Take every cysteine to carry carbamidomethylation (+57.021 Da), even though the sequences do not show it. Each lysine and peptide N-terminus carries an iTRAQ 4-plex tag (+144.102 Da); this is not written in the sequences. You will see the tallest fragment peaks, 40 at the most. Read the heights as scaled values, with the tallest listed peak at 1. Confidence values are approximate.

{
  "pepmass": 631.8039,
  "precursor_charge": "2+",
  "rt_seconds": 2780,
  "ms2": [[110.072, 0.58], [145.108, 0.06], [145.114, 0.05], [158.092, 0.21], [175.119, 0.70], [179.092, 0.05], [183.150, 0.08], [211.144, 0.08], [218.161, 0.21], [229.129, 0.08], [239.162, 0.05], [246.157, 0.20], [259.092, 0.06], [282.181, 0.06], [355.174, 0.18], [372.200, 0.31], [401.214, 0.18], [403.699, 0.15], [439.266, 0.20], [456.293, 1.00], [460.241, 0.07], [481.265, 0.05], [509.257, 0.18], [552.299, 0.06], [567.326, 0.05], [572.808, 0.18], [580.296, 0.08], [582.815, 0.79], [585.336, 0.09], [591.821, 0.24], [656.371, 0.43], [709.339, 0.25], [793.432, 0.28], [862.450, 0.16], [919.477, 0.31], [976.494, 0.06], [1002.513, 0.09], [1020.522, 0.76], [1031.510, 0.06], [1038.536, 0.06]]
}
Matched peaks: 175.119 is y_1+ +R, 456.293 is y_4+ +PLA, 585.336 is y_5+ +E, 656.371 is y_6+ +A, 793.432 is y_7+ +H, 246.157 is b_1+ +T, 158.092 is y_1-NH3+, 229.129 is y_2-NH3+, 439.266 is y_4-NH3+, 567.326 is y_5-H2O+, 862.450 is y_8-H3PO4+, 372.200 is b_3-H3PO4+, 509.257 is b_4-H3PO4+, 580.296 is b_5-H3PO4+, 709.339 is b_6-H3PO4+, 355.174 is b_6-H3PO4++, 403.699 is b_7-H3PO4++, 919.477 is b_8-H3PO4+, 460.241 is b_8-H3PO4++, 218.161 is a_1+, 582.815 is parent-H3PO4++, 183.150 is internal PL-CO, 211.144 is internal PL, 282.181 is internal PLA, 110.072 is Imm-H, 145.108 is cleaved tag
First choice: TGS(ph)HAEPLAR, probability 98%
Mass error: -0.4 ppm; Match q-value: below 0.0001; Taxon: Mus musculus; Observed mass: 1261.593 Da; Order not shown by the fragments: G2-S3, P7-A9

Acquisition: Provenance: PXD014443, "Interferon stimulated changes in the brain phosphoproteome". Species sampled: Mus musculus. Conditions of this sample: material: primary astrocytes; extract: singly phosphorylated peptides; fraction: 2. Enzyme used for proteolysis: trypsin. These spectra were measured on Q Exactive.